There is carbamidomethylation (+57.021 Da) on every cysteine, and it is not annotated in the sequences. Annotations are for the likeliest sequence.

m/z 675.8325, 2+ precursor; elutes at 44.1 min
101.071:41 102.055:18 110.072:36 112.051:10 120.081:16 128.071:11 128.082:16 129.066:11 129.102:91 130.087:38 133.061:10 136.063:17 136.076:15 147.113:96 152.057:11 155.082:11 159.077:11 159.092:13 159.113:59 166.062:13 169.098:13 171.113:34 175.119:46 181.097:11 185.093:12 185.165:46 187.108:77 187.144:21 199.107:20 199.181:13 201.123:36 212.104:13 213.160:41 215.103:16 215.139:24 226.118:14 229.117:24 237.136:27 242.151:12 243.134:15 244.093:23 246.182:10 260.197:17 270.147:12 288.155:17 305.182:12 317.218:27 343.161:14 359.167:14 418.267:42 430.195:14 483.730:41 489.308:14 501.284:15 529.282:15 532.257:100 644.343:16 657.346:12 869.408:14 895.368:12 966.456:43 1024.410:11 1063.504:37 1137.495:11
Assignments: 147.113 -> y1 | 869.408 -> y7 | 966.456 -> y8 | 483.730 -> y8^2 | 1063.504 -> y9 | 532.257 -> y9^2 | 187.108 -> b2 | 288.155 -> b3 | 129.102 -> y1-18 | 130.087 -> y1-17 | 169.098 -> b2-18 | 270.147 -> b3-18 | 159.113 -> a2 | 102.055 -> imm(E) | 136.076 -> imm(Y)
Rank 1: SVTPPTYNETNK [85%]; else other [15%]
Modifications: none
Formula: C58H91N15O22
Calculated monoisotopic mass: 1349.6463 Da
Precursor error: +3.1 ppm
Matched intensity: 42%
Bonds covered: 5 of 11
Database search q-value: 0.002
Protein: V-type proton ATPase 116 kDa subunit a 2 (vha-5, G5EEK9)
Precursor neutral mass: 1349.650 Da
Cleavage: one end was not made by the enzyme
Residues whose order the peaks leave open: S1-V2, T6-N11

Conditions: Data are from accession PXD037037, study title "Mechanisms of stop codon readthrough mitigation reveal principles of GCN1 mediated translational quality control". Species listed for the study: Caenorhabditis elegans and Homo sapiens. The sample was digested using trypsin. How were the spectra acquired? On Q Exactive HF, using HCD.